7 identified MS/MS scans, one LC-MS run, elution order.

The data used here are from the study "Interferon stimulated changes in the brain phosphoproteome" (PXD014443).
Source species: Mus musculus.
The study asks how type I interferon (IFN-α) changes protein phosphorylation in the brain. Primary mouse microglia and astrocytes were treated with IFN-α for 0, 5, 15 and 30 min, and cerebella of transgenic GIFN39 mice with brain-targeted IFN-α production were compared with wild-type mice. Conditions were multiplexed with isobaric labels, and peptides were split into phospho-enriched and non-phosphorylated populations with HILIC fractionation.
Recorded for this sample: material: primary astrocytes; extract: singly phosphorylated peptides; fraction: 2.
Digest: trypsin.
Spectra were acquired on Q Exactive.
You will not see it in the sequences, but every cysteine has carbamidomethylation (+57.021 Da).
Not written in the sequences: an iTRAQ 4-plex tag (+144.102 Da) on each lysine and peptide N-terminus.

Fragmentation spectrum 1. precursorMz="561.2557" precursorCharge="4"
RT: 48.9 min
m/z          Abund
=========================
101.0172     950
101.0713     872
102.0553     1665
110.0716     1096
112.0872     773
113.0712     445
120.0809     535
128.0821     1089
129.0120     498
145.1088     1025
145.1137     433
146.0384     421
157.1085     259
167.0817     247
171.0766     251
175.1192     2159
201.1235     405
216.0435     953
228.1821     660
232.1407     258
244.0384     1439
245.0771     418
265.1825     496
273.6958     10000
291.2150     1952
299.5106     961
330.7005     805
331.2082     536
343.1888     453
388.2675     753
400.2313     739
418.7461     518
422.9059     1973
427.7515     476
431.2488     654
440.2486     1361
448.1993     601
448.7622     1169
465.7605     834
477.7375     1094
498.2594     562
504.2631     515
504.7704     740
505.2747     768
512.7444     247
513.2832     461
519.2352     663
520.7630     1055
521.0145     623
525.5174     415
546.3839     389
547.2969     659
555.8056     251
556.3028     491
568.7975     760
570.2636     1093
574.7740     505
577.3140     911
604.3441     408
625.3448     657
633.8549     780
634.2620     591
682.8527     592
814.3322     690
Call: SM[Oxidation]S[Phospho]ADEDLQEPSRRPQR - 0.90 or S[Phospho]M[Oxidation]SADEDLQEPSRRPQR - 0.10
Too few site-determining ions to place the modification firmly.
Monoisotopic mass: 2240.9967 Da; Precursor mass error: -1.3 ppm; Protein match: Negative elongation factor E (Nelfe, P19426); Protein's organism: Mus musculus
Identified fragments for the first candidate: immonium Q 101.0713; immonium E 102.0553; immonium R-NH3 112.0872; cleaved tag 145.1088; y1-H2O 157.1085; y1 175.1192; b1 232.1407; y7³⁺ 299.5106; y3 400.2313; y10³⁺ 422.9059; y7-NH3²⁺ 440.2486; b3-H3PO4 448.1993; y7²⁺ 448.7622; y12³⁺ 504.2631; y8-NH3²⁺ 504.7704; y8-NH3²⁺ iso1 505.2747; y8²⁺ 513.2832; b4-H3PO4 519.2352; y9-NH3²⁺ 568.7975; y9²⁺ 577.3140; y10-NH3²⁺ 625.3448; y10²⁺ 633.8549; b5-H3PO4 634.2620; y11-NH3²⁺ 682.8527

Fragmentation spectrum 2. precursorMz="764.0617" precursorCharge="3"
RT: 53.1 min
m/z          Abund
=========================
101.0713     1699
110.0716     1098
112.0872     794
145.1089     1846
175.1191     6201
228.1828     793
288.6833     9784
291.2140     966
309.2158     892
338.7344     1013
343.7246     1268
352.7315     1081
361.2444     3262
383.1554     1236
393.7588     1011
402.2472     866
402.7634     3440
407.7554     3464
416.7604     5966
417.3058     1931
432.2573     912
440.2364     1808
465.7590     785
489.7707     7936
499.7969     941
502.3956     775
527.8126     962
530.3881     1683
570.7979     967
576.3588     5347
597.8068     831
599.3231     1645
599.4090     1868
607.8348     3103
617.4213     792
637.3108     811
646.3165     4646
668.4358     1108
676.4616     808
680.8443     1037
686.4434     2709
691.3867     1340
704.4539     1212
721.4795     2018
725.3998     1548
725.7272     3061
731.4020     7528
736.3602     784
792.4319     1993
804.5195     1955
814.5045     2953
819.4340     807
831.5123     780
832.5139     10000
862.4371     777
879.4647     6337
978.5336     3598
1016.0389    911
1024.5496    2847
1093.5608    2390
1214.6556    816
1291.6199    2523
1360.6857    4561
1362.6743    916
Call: KLSSQPS[Phospho]TDVSTDKER - 0.95
Monoisotopic mass: 2289.1579 Da; Precursor mass error: +2.3 ppm; Protein match: Biorientation of chromosomes in cell division protein 1-like 1 (Bod1l, E9Q6J5); Protein's organism: Mus musculus
Identified fragments: immonium Q 101.0713; immonium R-NH3 112.0872; cleaved tag 145.1089; y1 175.1191; y3²⁺ 288.6833; b3²⁺ 309.2158; b4-H2O²⁺ 343.7246; b4²⁺ 352.7315; internal-KE 402.2472; b5-H2O²⁺ 407.7554; b5²⁺ 416.7604; b1 417.3058; y6²⁺ 440.2364; y7²⁺ 489.7707; b7-H3PO4²⁺ 499.7969; a2 502.3956; b2 530.3881; y3 576.3588; y9²⁺ 597.8068; b3-H2O 599.4090; b9-H3PO4²⁺ 607.8348; b3 617.4213; a4 676.4616; y11-H3PO4²⁺ 680.8443; b4-H2O 686.4434; y4 691.3867; b4 704.4539; prec-H3PO4³⁺ 731.4020; y5 792.4319; a5 804.5195; b5-H2O 814.5045; b5 832.5139; y6-NH3 862.4371; y6 879.4647; y7 978.5336; y8 1093.5608; b9-H3PO4 1214.6556; y11-H3PO4 1360.6857

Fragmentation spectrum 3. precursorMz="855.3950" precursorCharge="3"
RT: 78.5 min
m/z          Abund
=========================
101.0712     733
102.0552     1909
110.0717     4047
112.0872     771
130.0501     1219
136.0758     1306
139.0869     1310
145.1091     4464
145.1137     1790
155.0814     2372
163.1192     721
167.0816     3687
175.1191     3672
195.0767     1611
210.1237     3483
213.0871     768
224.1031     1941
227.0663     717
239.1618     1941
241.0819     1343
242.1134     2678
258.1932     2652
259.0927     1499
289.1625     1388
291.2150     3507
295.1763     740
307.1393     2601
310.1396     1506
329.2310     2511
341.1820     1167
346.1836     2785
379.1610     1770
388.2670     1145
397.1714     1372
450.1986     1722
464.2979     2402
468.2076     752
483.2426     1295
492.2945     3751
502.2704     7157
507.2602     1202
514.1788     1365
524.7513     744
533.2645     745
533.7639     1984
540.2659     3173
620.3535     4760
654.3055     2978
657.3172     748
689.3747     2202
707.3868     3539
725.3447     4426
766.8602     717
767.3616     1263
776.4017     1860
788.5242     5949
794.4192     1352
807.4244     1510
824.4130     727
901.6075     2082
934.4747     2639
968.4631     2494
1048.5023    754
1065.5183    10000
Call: IAYQSSAS[Phospho]PPDSAPGSVANGHGGGR - 0.98
Monoisotopic mass: 2563.1574 Da; Precursor mass error: +2.2 ppm; Protein match: Ubiquitin-associated protein 2 (Ubap2, Q91VX2); Protein's organism: Mus musculus
Identified fragments: immonium Q 101.0712; immonium H 110.0717; immonium R-NH3 112.0872; immonium Y 136.0758; cleaved tag 145.1091; internal-PG 155.0814; y1 175.1191; internal-PD 213.0871; internal-PGS-H2O 224.1031; internal-PGS 242.1134; b1 258.1932; y3 289.1625; internal-PPD 310.1396; b2 329.2310; internal-PGSV 341.1820; y4 346.1836; internal-YQS 379.1610; internal-PPDS 397.1714; internal-AYQS 450.1986; a3 464.2979; internal-PPDSA 468.2076; y5 483.2426; b3 492.2945; y12-NH3²⁺ 524.7513; y12²⁺ 533.2645; y6 540.2659; b4 620.3535; y7 654.3055; b5-H2O 689.3747; b5 707.3868; y8 725.3447; y17²⁺ 766.8602; y17²⁺ iso1 767.3616; b6-H2O 776.4017; b6 794.4192; y9 824.4130; b8-H3PO4 934.4747; y11 968.4631; y12-NH3 1048.5023; y12 1065.5183

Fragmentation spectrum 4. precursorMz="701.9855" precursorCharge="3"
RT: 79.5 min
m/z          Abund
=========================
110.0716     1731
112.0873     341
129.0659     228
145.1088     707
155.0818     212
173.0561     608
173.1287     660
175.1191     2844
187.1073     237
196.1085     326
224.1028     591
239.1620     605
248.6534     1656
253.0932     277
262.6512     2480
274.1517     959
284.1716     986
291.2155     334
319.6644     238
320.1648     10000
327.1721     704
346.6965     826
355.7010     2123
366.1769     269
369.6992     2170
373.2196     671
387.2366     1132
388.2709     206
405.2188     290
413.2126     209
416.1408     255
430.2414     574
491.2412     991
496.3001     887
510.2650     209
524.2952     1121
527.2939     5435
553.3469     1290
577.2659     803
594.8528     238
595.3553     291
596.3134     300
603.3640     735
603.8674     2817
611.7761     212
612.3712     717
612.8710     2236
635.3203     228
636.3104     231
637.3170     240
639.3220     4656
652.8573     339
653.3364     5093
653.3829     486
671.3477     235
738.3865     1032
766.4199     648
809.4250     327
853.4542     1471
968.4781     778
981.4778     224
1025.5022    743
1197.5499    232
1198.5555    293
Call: EIHDVAGDGDSLGS[Phospho]PGPTR - 0.98
Monoisotopic mass: 2102.9392 Da; Precursor mass error: -2.1 ppm; Protein match: Centrosomal protein of 170 kDa protein B (Cep170b, Q80U49); Protein's organism: Mus musculus
Identified fragments: immonium H 110.0716; immonium R-NH3 112.0873; internal-AG 129.0659; cleaved tag 145.1088; internal-PG 155.0818; internal-GD 173.0561; y1 175.1191; internal-HD 253.0932; b3²⁺ 262.6512; b1 274.1517; b4²⁺ 320.1648; y7-H3PO4²⁺ 327.1721; internal-IHD 366.1769; b5²⁺ 369.6992; y3 373.2196; b2 387.2366; b6²⁺ 405.2188; y4-NH3 413.2126; y4 430.2414; b8²⁺ 491.2412; a3 496.3001; y5-NH3 510.2650; b3 524.2952; y5 527.2939; b10²⁺ 577.2659; y6-H3PO4 596.3134; b11-H2O²⁺ 611.7761; b4 639.3220; y7-H3PO4 653.3364; b5 738.3865; y8-H3PO4 766.4199; b6 809.4250; y9-H3PO4 853.4542; y10-H3PO4 968.4781; b8 981.4778; y11-H3PO4 1025.5022; y13-H3PO4 1197.5499; y13-H3PO4 iso1 1198.5555

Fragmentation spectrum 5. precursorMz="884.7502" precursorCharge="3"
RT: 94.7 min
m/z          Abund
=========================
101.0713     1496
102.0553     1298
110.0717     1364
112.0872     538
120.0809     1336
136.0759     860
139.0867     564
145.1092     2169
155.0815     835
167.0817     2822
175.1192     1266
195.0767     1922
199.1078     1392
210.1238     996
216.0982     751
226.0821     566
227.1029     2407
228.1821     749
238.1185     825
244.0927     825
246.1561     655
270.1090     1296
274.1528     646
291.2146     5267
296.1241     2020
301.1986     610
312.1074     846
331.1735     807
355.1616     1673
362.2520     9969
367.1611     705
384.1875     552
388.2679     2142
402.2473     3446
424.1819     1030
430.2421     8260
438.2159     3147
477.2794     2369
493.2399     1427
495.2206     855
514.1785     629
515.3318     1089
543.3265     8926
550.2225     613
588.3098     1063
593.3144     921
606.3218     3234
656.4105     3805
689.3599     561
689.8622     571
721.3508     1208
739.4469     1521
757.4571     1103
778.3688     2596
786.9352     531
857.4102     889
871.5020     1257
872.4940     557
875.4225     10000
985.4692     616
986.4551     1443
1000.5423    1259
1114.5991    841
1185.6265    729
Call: EGVILTNENAAS[Phospho]PEQPGDEDAK - 0.99
Monoisotopic mass: 2651.2207 Da; Precursor mass error: +3.0 ppm; Protein match: RNA cytosine C(5)-methyltransferase NSUN2 (Nsun2, Q1HFZ0); Protein's organism: Mus musculus
Identified fragments: immonium Q 101.0713; immonium E 102.0553; cleaved tag 145.1092; internal-PG 155.0815; internal-PE-CO 199.1078; internal-TN 216.0982; internal-NE-H2O 226.0821; internal-PE 227.1029; internal-NE 244.0927; a1 246.1561; internal-PGD 270.1090; b1 274.1528; y1 291.2146; b2 331.1735; internal-PEQ 355.1616; y2 362.2520; a3 402.2473; b3 430.2421; y7²⁺ 438.2159; y3 477.2794; y8-H2O²⁺ 493.2399; internal-PGDED 514.1785; a4 515.3318; b4 543.3265; y4-H2O 588.3098; y4 606.3218; b5 656.4105; y5 721.3508; b6-H2O 739.4469; b6 757.4571; y6 778.3688; y7-H2O 857.4102; b7 871.5020; y7 875.4225; y8-H2O 985.4692; y8-NH3 986.4551; b8 1000.5423; b10 1185.6265

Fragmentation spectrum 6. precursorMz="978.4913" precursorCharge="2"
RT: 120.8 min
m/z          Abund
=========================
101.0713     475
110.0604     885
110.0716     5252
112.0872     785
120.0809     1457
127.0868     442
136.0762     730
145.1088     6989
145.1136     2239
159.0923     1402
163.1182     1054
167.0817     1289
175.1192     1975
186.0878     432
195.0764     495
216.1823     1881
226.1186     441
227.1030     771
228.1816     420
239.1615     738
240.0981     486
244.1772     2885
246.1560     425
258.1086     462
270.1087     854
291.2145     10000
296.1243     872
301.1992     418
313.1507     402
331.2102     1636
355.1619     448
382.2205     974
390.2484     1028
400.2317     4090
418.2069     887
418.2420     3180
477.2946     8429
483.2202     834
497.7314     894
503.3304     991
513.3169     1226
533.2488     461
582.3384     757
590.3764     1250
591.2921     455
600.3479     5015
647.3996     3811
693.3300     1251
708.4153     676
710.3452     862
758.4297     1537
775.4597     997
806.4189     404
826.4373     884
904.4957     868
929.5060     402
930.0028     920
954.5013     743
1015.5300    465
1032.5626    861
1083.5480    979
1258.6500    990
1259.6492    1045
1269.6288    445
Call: VSSLS[Phospho]PEQEQGLWK - 0.98
Monoisotopic mass: 1954.9645 Da; Precursor mass error: +1.8 ppm; Protein match: Protein FAM76B (Fam76b, Q80XP8); Protein's organism: Mus musculus
Identified fragments: immonium Q 101.0713; cleaved tag 145.1088; immonium W 159.0923; internal-QG 186.0878; a1 216.1823; internal-PE 227.1030; internal-EQ-H2O 240.0981; b1 244.1772; internal-EQ 258.1086; y1 291.2145; b2 331.2102; internal-PEQ 355.1619; a3 390.2484; b3-H2O 400.2317; b3 418.2420; y2 477.2946; b4-H2O 513.3169; y3 590.3764; b5-H3PO4 600.3479; y4 647.3996; y5-NH3 758.4297; y5 775.4597; b7-H3PO4 826.4373; y6 904.4957; prec-H3PO4²⁺ 929.5060; b8-H3PO4 954.5013; y7-NH3 1015.5300; y7 1032.5626; b9-H3PO4 1083.5480; y9 1258.6500; y9 iso1 1259.6492

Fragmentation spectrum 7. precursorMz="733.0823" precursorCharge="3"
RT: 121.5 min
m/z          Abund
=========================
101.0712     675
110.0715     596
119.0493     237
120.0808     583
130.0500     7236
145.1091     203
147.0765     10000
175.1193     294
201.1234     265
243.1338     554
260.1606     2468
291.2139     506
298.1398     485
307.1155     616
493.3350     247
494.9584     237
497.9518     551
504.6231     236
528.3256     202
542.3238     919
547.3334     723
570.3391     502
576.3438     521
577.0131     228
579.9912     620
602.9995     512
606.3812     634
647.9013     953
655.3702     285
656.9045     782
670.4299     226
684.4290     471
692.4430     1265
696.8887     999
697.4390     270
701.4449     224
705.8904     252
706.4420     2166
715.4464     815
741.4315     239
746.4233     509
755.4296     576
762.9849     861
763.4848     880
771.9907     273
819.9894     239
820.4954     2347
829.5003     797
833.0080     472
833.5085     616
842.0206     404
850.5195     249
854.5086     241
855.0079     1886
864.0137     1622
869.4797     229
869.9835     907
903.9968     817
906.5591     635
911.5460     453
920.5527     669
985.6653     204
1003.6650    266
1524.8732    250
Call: KRS[Phospho]AKPETVIDSLLQ - 0.99
Monoisotopic mass: 2196.2245 Da; Precursor mass error: +0.3 ppm; Protein match: Kinesin-like protein KIF3A (Kif3a, P28741); Protein's organism: Mus musculus
Identified fragments: immonium Q 101.0712; y1-NH3 130.0500; cleaved tag 145.1091; y1 147.0765; internal-TV 201.1234; y2-NH3 243.1338; y2 260.1606; b5-H3PO4²⁺ 493.3350; b5²⁺ 542.3238; internal-AKPE 570.3391; b7-H3PO4²⁺ 606.3812; b7²⁺ 655.3702; b8-H3PO4²⁺ 656.9045; b8-H2O²⁺ 696.8887; b8²⁺ 705.8904; b9-H3PO4²⁺ 706.4420; b9-H2O²⁺ 746.4233; b9²⁺ 755.4296; b10-H3PO4²⁺ 762.9849; b10-H3PO4²⁺ iso1 763.4848; b11-H3PO4²⁺ 820.4954; b12-H3PO4²⁺ 864.0137; b11²⁺ 869.4797; b12-H2O²⁺ 903.9968; b13-H3PO4²⁺ 920.5527; b5-H3PO4 985.6653